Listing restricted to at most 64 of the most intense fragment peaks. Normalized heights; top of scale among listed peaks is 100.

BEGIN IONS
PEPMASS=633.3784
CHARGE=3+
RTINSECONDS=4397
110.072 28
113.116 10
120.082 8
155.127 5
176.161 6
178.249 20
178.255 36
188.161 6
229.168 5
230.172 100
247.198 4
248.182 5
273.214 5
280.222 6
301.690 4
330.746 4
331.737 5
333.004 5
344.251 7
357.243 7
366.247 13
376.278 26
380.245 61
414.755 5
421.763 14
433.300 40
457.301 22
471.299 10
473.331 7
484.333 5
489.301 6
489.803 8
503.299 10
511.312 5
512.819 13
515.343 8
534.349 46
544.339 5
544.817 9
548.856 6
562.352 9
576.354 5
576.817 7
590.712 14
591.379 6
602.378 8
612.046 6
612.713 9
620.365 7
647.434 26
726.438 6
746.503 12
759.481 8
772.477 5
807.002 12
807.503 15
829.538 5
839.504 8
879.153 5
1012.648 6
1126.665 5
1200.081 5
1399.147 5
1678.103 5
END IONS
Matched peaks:
| m/z | ion |
|---|---|
| 376.278 | y1 +K[TMT6plex] |
| 433.300 | y2 +G |
| 534.349 | y3 +T |
| 647.434 | y4 +I |
| 746.503 | y5 +V |
| 759.481 | b3 +[TMT6plex]-K[TMT6plex]GD |
| 380.245 | b3 2+ |
| 503.299 | b5 2+ +M[Oxidation]V |
| 576.817 | b6 2+ +M[Oxidation] |
| 829.538 | y6-CH4SO |
| 612.046 | precursor-CH4SO 3+ |
| 230.172 | whole tag |
Candidate: [TMT6plex]-K[TMT6plex]GDM[Oxidation]VM[Oxidation]VITGK[TMT6plex], 99%
Formula: C74[13C]12H151N16[15N]3O23S2
Calculated monoisotopic mass: 1897.0985 Da
Mass error: +7.8 ppm
Share of listed intensity explained: 44%
Backbone bonds with an ion: 7 of 10
Observed mass: 1897.113 Da

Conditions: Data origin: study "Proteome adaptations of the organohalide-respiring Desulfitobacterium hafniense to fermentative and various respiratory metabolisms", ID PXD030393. The sample was prepared from Desulfitobacterium hafniense DCB-2. Experimental condition: strain: DCB-2; material: cells; extract: OFF-Gel peptide fraction; fraction: 11. Peptides were produced with trypsin as the protease. Data were collected with HCD fragmentation on Orbitrap Fusion Lumos.